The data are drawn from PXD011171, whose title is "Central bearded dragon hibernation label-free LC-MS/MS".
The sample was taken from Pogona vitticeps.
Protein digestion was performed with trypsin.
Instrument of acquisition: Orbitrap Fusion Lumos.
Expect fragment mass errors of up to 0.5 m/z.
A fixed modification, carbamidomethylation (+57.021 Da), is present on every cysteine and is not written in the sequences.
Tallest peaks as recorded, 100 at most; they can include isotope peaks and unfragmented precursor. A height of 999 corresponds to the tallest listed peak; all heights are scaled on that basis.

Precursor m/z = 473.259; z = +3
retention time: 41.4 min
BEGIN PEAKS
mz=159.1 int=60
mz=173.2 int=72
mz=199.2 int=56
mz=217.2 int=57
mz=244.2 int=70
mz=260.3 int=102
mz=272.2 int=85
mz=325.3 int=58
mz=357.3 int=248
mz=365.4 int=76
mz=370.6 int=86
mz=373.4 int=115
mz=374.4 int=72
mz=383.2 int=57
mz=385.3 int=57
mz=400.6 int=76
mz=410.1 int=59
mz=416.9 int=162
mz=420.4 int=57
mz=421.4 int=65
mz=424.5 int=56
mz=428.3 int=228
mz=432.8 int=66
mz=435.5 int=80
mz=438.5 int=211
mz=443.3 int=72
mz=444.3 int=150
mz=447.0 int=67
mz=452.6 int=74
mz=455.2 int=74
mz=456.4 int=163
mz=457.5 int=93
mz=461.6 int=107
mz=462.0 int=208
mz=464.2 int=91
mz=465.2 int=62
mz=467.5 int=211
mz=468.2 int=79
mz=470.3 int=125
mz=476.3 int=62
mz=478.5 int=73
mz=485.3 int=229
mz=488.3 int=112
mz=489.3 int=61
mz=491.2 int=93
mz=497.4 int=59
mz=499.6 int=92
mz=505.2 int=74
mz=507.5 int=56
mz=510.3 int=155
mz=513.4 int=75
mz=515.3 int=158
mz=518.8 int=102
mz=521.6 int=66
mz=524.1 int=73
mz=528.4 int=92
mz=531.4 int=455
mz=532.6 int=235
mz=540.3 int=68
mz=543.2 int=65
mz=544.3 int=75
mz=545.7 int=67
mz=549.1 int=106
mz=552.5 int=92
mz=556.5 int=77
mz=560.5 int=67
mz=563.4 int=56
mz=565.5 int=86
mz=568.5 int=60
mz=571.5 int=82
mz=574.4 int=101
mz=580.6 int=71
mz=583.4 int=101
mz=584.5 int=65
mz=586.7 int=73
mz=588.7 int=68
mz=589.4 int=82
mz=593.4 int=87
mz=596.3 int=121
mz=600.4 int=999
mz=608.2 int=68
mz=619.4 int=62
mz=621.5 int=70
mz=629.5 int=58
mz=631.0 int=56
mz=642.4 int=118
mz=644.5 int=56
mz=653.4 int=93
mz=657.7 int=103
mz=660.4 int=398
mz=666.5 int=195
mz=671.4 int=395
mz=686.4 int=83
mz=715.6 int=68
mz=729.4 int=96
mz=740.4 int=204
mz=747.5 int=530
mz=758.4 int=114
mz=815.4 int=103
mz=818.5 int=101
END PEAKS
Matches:
1. RTVAGDASESALLK [firm, 99%]
Molecular formula: C59H104N18O22
Theoretical neutral mass: 1416.7573 Da
Intensity explained: 38%
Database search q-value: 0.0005
From protein: Sodium/potassium-transporting ATPase subunit alpha (ATP1A1, A0ABM5FQV5)
Position in protein: 444-457
Taxon: Pogona vitticeps
Matched peaks: 260.3 -> y2, 357.3 -> b3, 373.4 -> y3, 428.3 -> b4, 444.3 -> y4, 485.3 -> b5, 513.4 -> y5-H2O, 531.4 -> y5, 600.4 -> b6, 642.4 -> y6-H2O, 653.4 -> b7-H2O, 660.4 -> y6, 671.4 -> b7, 740.4 -> b8-H2O, 747.5 -> y7, 758.4 -> b8, 818.5 -> y8